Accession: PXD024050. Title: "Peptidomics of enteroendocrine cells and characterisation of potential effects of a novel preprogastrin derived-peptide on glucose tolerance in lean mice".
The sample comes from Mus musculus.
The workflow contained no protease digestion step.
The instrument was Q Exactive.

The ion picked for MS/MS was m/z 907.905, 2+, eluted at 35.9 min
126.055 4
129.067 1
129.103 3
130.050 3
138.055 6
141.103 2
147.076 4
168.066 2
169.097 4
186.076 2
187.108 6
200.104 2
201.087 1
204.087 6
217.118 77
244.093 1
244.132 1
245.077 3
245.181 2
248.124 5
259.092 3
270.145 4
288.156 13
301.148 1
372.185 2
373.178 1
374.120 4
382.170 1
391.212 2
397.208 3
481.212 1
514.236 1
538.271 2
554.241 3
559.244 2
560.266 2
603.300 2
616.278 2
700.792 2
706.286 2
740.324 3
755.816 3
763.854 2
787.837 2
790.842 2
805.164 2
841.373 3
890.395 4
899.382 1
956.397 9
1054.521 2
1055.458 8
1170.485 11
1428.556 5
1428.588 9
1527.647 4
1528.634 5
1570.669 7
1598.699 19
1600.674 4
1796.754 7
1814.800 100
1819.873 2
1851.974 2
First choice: TDREGGPQDVDEEVAPT
Assignment confidence: secure
Not ruled out: none close
Molecular formula: C73H115N21O33
Cleavages seen: 10 of 16
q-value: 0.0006
From protein: Tight junction protein ZO-3 (Tjp3, Q9QXY1)
Neutral mass: 1813.795 Da
Fragment ions: 217.118 y2 | 288.156 y3 | 373.178 b3 | 559.244 b5 | 616.278 b6 | 841.373 b8 | 956.397 b9 | 1055.458 b10 | 1170.485 b11 | 1428.588 b13 | 1527.647 b14 | 1598.699 b15 | 270.145 y3-H2O | 706.286 b13-NH3++ | 755.816 b14-NH3++ | 790.842 b15-H2O++ | 899.382 p-NH3++ | 1814.800 p | 141.103 int. AP-CO | 169.097 int. AP | 244.093 int. QD | 245.077 int. DE | 259.092 int. EE | 374.120 int. DEE | 397.208 int. EVAP